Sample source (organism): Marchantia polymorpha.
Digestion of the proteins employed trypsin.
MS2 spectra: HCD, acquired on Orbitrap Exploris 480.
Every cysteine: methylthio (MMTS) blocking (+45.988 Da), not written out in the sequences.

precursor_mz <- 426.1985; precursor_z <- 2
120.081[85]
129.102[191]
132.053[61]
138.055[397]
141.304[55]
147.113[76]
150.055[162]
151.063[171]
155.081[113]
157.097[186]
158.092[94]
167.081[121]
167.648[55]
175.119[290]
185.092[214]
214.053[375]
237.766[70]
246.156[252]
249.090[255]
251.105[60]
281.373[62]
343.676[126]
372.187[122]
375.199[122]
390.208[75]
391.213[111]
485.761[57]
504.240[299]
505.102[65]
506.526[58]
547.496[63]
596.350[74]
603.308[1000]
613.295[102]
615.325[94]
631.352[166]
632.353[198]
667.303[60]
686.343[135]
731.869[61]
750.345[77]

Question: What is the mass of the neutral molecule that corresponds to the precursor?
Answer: 850.382 Da, obtained as 2 × (m/z − 1.00728).

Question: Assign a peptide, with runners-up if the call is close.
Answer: TM[Oxidation]VEEAR [99%]

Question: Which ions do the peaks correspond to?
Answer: 158.092 y1-NH3, 175.119 y1, 185.092 b2-CH4SO, 246.156 y2, 249.090 b2, 375.199 y3, 504.240 y4, 603.308 y5, 686.343 y6-CH4SO, 750.345 y6

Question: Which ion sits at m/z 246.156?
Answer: m/z 246.156 represents y2, namely the last 2 residues (AR), charge 1+.

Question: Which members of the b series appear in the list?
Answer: b2.